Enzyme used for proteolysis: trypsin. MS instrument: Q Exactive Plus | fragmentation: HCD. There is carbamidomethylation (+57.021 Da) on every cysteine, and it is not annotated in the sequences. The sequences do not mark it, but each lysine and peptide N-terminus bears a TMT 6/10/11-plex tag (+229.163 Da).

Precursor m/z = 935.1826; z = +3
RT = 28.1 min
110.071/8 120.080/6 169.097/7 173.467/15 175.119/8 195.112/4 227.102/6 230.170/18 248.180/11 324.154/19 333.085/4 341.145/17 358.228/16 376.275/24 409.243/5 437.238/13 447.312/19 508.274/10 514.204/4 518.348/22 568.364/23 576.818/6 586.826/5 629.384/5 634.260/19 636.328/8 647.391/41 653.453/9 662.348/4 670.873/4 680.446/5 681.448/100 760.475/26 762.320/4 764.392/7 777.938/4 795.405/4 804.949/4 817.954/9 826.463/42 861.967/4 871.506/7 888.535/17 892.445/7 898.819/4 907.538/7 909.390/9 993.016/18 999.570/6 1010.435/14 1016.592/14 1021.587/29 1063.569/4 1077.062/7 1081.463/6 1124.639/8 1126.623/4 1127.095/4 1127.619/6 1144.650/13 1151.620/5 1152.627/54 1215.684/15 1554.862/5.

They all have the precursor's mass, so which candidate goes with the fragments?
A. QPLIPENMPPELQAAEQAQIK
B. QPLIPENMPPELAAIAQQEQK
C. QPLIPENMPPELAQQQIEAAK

Candidate C. In terms of matched b and y ions, the counts are 12 for A, 12 for B and 18 for C.

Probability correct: 99%
Peak annotations: 195.112 [PP internal] | 227.102 [PE internal] | 230.170 [tag ion] | 324.154 [PPE internal] | 341.145 [PEN internal] | 358.228 [b1] | 376.275 [y1] | 437.238 [PPEL internal] | 447.312 [y2] | 508.274 [PPELA internal] | 518.348 [y3] | 568.364 [b3] | 629.384 [y4-H2O] | 647.391 [y4] | 653.453 [a4] | 681.448 [b4] | 760.475 [y5] | 777.938 [y12++] | 817.954 [y13-NH3++] | 826.463 [y13++] | 871.506 [y6-NH3] | 888.535 [y6] | 907.538 [b6] | 999.570 [y7-NH3] | 1016.592 [y7] | 1021.587 [b7] | 1124.639 [a8] | 1127.619 [y8-NH3] | 1144.650 [y8] | 1152.627 [b8] | 1215.684 [y9] | 1554.862 [y12]